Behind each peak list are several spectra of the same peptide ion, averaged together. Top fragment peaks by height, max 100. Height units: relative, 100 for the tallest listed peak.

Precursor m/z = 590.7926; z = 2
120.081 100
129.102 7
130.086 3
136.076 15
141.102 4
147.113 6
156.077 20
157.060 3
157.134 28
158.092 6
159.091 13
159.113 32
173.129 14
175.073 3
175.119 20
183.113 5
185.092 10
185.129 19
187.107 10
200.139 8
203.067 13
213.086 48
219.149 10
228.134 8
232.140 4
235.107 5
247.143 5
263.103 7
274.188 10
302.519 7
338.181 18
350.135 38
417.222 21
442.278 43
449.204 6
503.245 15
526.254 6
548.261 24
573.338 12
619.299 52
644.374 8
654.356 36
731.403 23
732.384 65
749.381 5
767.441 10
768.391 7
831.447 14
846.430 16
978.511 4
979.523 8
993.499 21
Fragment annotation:
| m/z | ion |
|---|---|
| 175.119 | y(1) |
| 232.140 | y(2) |
| 417.222 | y(4) |
| 548.261 | y(5) |
| 619.299 | y(6) |
| 732.384 | y(7) |
| 831.447 | y(8) |
| 978.511 | y(9) |
| 203.067 | b(2) |
| 350.135 | b(3) |
| 449.204 | b(4) |
| 158.092 | y(1)-NH3 |
| 175.073 | a(2) |
| 157.134 | int LA-CO |
| 185.129 | int LA |
| 219.149 | int FV-CO |
| 235.107 | int DF-CO |
| 247.143 | int FV |
| 263.103 | int DF |
| 120.081 | imm. F |
Hits:
  SDFVLAMGQGR: 99%
PTMs: none; Molecular formula: C50H81N15O16S; Monoisotopic mass: 1179.5706 Da; Matched intensity: 50%; Bonds covered: 8 of 10; Protein: Trigger factor (tig, P0A850); Location: 183-193

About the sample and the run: Species sampled: Escherichia coli. The technique used to fragment the peptides was HCD.